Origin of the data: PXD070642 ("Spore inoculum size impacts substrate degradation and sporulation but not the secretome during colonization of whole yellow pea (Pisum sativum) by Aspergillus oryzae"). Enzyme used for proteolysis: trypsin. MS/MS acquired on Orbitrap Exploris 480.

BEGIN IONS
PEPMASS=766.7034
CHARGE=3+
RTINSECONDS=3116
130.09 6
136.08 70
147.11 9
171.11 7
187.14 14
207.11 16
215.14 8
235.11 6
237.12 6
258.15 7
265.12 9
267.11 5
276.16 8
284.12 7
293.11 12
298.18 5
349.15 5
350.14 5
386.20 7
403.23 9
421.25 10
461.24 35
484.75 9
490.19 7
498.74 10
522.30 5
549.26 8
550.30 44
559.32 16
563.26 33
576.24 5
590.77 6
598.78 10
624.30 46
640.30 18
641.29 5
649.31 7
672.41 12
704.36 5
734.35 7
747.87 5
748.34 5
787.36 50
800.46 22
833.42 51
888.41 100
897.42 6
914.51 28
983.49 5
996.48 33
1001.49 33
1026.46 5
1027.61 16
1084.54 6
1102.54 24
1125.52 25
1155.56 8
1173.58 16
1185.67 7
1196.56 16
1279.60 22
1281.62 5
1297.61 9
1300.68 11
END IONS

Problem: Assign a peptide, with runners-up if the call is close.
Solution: VALHEPGEYEATLTYYGQEK - very high

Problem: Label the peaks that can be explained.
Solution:
y1-17 130.09
imm(Y) 136.08
y1 147.11
b2 171.11
int(TL-28) 187.14
int(TL) 215.14
int(TY-28) 237.12
y2-18 258.15
int(TY) 265.12
int(HE) 267.11
y2 276.16
int(EPG) 284.12
int(EY) 293.11
int(YGQ) 349.15
int(GEY) 350.14
y3-18 386.20
b4 421.25
y4 461.24
b9(2+) 498.74
a5 522.30
b5 550.30
b10(2+) 563.26
b11(2+) 598.78
y5 624.30
b12-18(2+) 640.30
b12(2+) 649.31
y6 787.36
b8 833.42
y7 888.41
y8-18 983.49
b9 996.48
y8 1001.49
y9-18 1084.54
y9 1102.54
b10 1125.52
y10-18 1155.56
y10 1173.58
b11 1196.56
b12-18 1279.60
b12 1297.61

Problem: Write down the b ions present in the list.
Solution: b2, b4, b5, b8, b9, b10, b11 and b12.

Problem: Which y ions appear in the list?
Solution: y1, y2, y4, y5, y6, y7, y8, y9 and y10.

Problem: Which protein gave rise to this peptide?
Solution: alkaline phosphatase (AO090012000725, Q2UC62, Aspergillus oryzae), residues 128 to 147.

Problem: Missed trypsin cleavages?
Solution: Count: 0.